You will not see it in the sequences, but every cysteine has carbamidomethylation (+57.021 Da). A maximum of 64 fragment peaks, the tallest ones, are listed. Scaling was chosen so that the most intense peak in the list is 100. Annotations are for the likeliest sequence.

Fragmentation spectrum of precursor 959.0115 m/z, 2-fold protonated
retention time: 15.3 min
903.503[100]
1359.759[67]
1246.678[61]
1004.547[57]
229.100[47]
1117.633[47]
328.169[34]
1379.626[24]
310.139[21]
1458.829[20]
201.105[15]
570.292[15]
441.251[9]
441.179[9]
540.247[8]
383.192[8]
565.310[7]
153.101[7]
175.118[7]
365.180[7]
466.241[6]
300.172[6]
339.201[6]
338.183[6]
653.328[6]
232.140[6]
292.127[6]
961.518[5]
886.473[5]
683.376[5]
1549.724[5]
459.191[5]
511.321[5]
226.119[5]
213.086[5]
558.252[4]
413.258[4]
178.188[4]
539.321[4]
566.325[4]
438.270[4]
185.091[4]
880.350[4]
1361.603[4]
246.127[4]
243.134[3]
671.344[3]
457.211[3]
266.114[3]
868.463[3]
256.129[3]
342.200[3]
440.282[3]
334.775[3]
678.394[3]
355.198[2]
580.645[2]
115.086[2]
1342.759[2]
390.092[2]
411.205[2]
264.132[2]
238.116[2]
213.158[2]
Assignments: 175.12 y1, 338.18 y2, 466.24 y3, 565.31 y4, 678.39 y5, 903.50 y7, 1004.55 y8, 1117.63 y9, 1246.68 y10, 1359.76 y11, 1458.83 y12, 459.19 b4, 558.25 b5, 671.34 b6, 886.47 y7-NH3, 213.09 b2-H2O, 310.14 b3-H2O, 441.18 b4-H2O, 540.25 b5-H2O, 653.33 b6-H2O, 201.11 PM-CO internal, 213.16 VL internal, 226.12 PQ internal, 229.10 PM internal, 243.13 LE internal, 264.13 QY-CO internal, 292.13 QY internal, 328.17 PMV internal, 339.20 PQI internal, 342.20 VLE internal, 438.27 PQIV internal, 441.25 PMVL internal, 566.33 PQIVQ internal, 570.29 PMVLE internal, 683.38 PMVLEL internal
Peptide call: ETPMVLELTPQIVQYR
Assignment confidence: confident
Molecular formula: C86H141N21O26S
Error: +0.4 ppm
Explained intensity: 82%
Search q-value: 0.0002
Order not fixed by the main ion series: E1-M4, P10-Q11

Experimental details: Protein digestion was performed with trypsin. Instrument used: Orbitrap Fusion Lumos.